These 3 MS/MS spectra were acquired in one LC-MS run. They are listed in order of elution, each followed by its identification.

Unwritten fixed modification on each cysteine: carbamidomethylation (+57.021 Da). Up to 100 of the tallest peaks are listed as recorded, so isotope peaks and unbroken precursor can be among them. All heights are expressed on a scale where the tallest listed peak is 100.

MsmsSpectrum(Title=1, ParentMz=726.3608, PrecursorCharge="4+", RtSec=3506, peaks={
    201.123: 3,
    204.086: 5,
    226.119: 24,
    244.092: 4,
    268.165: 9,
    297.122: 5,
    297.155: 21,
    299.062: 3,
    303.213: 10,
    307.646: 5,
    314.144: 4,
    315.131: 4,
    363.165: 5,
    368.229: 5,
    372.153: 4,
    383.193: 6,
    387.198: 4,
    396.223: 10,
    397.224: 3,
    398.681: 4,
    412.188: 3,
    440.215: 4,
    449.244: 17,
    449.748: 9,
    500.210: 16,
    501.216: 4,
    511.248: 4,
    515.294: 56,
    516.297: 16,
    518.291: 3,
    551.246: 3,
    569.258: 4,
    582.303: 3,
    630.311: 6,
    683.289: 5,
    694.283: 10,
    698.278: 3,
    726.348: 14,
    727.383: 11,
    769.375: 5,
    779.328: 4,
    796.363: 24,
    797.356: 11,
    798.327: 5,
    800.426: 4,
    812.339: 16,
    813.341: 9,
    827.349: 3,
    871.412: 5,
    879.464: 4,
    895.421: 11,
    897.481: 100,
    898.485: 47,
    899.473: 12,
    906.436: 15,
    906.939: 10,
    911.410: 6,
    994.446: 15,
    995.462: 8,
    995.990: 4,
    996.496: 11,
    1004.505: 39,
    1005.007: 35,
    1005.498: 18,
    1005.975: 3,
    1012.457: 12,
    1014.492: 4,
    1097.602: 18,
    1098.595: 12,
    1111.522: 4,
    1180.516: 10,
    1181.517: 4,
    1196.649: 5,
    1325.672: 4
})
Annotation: 303.213 y(2) +RK, 515.294 y(4) +PD, 630.311 y(5) +D, 800.426 y(7) +GL, 897.481 y(8) +P, 449.244 y(8)++, 1097.602 y(10) +TV, 1196.649 y(11) +V, 906.436 y(17)++, 1004.505 y(19)++ +PV, 315.131 b(3) +DAQ, 372.153 b(4) +G, 500.210 b(5) +Q, 796.363 b(8) +PQA, 895.421 b(9) +V, 879.464 y(8)-H2O, 995.990 y(19)-NH3++, 297.122 b(3)-H2O, 779.328 b(8)-NH3, 201.123 VT internal, 226.119 QP internal, 244.092 EN internal, 268.165 AVP internal, 297.155 PQA internal, 314.144 QGQ internal, 383.193 PGLD internal, 396.223 PQAV internal, 440.215 PVAGD internal, 569.258 PVAGDE internal, 397.224 PQAV internal iso1, 449.748 y(8)++ iso1, 501.216 b(5) iso1, 516.297 y(4) iso1, 898.485 y(8) iso1, 906.939 y(17)++ iso1, 1005.007 y(19)++ iso1
Hits: {"DAQGQPQAVPVAGDENEVTVPGLDPDRK": "90%"}

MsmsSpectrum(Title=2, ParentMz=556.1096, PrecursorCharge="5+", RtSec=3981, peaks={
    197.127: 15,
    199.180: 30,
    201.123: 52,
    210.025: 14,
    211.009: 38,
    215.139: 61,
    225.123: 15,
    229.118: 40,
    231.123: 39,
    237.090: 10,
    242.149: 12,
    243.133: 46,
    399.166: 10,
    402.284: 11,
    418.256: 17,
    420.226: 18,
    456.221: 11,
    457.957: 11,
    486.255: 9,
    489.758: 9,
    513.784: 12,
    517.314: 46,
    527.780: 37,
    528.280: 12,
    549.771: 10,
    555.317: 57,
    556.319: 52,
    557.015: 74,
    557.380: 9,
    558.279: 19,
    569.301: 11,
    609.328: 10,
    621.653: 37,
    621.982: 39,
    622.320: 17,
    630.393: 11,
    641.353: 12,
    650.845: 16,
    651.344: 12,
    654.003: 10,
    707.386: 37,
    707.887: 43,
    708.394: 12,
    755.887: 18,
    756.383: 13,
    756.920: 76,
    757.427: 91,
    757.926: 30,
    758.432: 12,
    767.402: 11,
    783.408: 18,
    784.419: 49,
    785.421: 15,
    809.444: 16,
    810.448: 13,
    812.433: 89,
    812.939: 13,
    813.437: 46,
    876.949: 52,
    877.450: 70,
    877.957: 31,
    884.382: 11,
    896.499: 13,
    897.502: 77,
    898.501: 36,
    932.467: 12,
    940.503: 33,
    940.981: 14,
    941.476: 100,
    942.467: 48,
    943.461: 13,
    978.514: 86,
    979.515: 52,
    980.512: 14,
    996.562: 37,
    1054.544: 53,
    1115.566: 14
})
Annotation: 420.226 y(3) +CLK, 767.402 y(6) +SFI, 978.514 y(8) +PN, 489.758 y(8)++, 1115.566 y(9) +H, 558.279 y(9)++, 650.845 y(11)++ +GK, 707.386 y(12)++ +L, 756.920 y(13)++ +V, 243.133 b(2) +IE, 641.353 b(5) +EIR, 940.503 b(8) +LEG, 1054.544 b(9) +N, 527.780 b(9)++, 549.771 y(9)-NH3++, 225.123 b(2)-H2O, 996.562 b(18)-H2O++, 215.139 a(2), 528.280 EEIR internal, 651.344 y(11)++ iso1, 707.887 y(12)++ iso1, 708.394 y(12)++ iso2, 757.427 y(13)++ iso1, 757.926 y(13)++ iso2, 758.432 y(13)++ iso3, 979.515 y(8) iso1, 980.512 y(8) iso2
Hits: {"IEEIRLEGNPIVLGKHPNSFICLK": "90%"}

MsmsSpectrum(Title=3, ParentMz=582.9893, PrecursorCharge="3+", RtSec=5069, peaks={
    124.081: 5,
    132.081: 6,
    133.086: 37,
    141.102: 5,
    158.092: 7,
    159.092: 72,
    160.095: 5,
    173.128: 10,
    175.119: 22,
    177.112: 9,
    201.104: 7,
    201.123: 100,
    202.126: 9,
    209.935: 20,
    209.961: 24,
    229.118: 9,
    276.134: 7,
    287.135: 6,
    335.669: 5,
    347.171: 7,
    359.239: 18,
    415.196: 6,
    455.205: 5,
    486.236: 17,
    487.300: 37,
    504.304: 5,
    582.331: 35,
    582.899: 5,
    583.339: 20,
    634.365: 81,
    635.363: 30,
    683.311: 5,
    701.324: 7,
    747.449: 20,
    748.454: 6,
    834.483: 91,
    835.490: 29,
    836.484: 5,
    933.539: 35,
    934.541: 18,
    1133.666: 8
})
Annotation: 175.119 y(1) +R, 359.239 y(3) +AL, 487.300 y(4) +Q, 634.365 y(5) +F, 747.449 y(6) +L, 834.483 y(7) +S, 933.539 y(8) +V, 1133.666 y(10) +SL, 229.118 b(2) +DI, 415.196 b(3) +W, 486.236 b(4) +A, 701.324 b(6) +QS, 158.092 y(1)-NH3, 683.311 b(6)-H2O, 201.123 a(2), 276.134 FQ internal, 287.135 AQS internal, 347.171 FQA internal, 159.092 imm W, 160.095 imm W iso1, 202.126 a(2) iso1, 635.363 y(5) iso1, 748.454 y(6) iso1, 835.490 y(7) iso1, 934.541 y(8) iso1
Hits: {"DIWAQSLVSLFQALR": "99%"}

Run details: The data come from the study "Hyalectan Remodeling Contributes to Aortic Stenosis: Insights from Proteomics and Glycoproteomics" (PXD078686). Organism of origin: Homo sapiens. Experimental condition: material: aortic valve leaflet; extract: 4 M guanidine hydrochloride extract (core matrisome), deglycosylated. The protease here was trypsin. Precursors were fragmented using HCD; instrument: Q Exactive HF.